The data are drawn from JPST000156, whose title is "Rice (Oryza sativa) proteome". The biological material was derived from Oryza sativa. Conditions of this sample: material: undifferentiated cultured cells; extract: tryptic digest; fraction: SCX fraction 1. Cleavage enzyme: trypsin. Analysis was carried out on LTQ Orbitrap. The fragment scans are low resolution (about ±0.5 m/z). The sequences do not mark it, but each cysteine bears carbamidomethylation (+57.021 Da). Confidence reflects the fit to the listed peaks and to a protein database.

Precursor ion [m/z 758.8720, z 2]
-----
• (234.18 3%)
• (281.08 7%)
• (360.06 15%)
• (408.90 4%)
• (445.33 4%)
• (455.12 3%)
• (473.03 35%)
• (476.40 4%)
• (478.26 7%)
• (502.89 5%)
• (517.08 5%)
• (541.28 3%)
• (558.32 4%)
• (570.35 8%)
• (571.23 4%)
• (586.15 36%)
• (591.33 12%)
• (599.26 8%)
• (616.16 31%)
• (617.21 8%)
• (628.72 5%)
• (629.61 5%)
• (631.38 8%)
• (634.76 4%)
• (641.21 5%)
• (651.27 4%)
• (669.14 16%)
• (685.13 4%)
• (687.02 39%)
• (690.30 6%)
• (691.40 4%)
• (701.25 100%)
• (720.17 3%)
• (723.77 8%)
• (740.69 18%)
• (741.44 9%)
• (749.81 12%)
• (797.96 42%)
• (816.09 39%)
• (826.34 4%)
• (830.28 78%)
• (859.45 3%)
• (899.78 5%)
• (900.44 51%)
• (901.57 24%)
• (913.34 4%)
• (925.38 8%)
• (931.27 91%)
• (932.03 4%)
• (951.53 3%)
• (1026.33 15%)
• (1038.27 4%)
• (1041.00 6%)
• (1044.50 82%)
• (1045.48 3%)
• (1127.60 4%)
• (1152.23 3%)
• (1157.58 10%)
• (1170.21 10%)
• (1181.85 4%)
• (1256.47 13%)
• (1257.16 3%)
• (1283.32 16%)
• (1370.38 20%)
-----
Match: DDEILTEPQELSK [99%]
Modifications: none
Formula: C64H105N15O27
Calculated mass: 1515.7304 Da
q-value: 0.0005
Measured neutral mass: 1515.729 Da
Stretches of unproven order: D1-E3, P8-E10
Fragment matches: y2 (234.18); b3 (360.06); b4-H2O (455.12); b4 (473.03); b5 (586.15); b6-H2O (669.14); b6 (687.02); y6 (701.25); precursor-H2O^2 (749.81); b7 (816.09); y7 (830.28); y8 (931.27); y9-H2O (1026.33); y9 (1044.50); y9 iso1 (1045.48); b10-H2O (1152.23); y10 (1157.58); b10 (1170.21); b11 (1283.32); b12 (1370.38)